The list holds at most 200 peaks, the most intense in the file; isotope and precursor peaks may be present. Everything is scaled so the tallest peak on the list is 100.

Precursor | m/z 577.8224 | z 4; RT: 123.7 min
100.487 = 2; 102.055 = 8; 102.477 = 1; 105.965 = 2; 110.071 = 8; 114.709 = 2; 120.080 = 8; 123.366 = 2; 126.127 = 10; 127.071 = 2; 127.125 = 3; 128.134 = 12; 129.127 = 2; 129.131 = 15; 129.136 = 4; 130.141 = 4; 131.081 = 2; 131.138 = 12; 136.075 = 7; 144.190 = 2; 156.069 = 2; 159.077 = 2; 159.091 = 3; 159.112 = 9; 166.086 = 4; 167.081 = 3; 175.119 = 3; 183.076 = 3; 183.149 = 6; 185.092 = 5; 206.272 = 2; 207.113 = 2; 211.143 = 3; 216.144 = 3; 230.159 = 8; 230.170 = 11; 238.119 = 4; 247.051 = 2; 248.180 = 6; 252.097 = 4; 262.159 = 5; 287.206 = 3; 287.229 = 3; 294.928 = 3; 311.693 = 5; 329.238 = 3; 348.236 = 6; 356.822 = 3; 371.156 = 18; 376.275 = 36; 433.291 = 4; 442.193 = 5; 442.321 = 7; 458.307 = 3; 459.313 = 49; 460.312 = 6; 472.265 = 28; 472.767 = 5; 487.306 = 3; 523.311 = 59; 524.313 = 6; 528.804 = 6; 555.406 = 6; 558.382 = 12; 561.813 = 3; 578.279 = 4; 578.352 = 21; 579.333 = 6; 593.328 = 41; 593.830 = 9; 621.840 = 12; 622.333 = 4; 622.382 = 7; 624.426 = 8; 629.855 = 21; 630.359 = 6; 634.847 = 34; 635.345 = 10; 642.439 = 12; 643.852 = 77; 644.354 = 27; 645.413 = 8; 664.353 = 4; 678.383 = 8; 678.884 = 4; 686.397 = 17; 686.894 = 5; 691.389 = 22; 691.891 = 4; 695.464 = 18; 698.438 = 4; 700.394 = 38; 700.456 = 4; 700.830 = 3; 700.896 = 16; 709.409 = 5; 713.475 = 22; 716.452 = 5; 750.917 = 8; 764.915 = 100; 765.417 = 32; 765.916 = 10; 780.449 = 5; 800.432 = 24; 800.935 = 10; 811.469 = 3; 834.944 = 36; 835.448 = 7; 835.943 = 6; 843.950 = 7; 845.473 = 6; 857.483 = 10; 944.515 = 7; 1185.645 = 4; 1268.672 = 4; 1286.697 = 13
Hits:
1) (tmt)-TIRPMDIETIEASVM(ox)K(tmt), 99%
Modified residues: a TMT 6/10/11-plex tag on the N-terminus, oxidation on M15 and a TMT 6/10/11-plex tag on K16; Molecular formula: C94[13C]8H176N22[15N]2O31S2; Matched intensity: 67%; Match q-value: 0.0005; Source protein: Pyruvate dehydrogenase E1 component subunit beta (PDHB, A0ABI7YSZ8); Taxon: Felis catus; Measured neutral mass: 2307.260 Da
Ions assigned:
764.915 b11++
643.852 b9++
523.311 y2
459.313 y2-CH4SO
593.328 b8++
700.394 b10++
376.275 y1
834.944 b13-H2O++
634.847 b9-H2O++
765.417 b11++ isotope
472.265 b6++
644.354 b9++ isotope
800.432 b12++
700.896 b10++ isotope
129.131 reporter ion
1286.697 b9
131.138 reporter ion
558.382 y3-CH4SO
128.134 reporter ion
230.170 intact tag
765.916 b11++ 2nd isotope
800.935 b12++ isotope
126.127 reporter ion
635.345 b9-H2O++ isotope
593.830 b8++ isotope
230.159 y2-CH4SO++
645.413 y4-CH4SO
102.055 Imm-E
622.382 y3
835.448 b13-H2O++ isotope
843.950 b13++
835.943 b13-H2O++ 2nd isotope
528.804 b7++
524.313 y2 isotope
460.312 y2-CH4SO isotope
472.767 b6++ isotope
709.409 y4
262.159 y2++
311.693 y3++
780.449 y5
716.452 y5-CH4SO
1185.645 b8
622.333 y14+++
130.141 reporter ion
129.136 reporter ion
811.469 b5-NH3
127.125 reporter ion
159.077 AS internal
131.081 AS-CO internal
129.127 reporter ion

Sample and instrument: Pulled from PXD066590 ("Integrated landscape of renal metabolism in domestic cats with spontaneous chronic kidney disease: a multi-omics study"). Species: Felis catus. The digesting enzyme was trypsin. The instrument used was Orbitrap Fusion Lumos.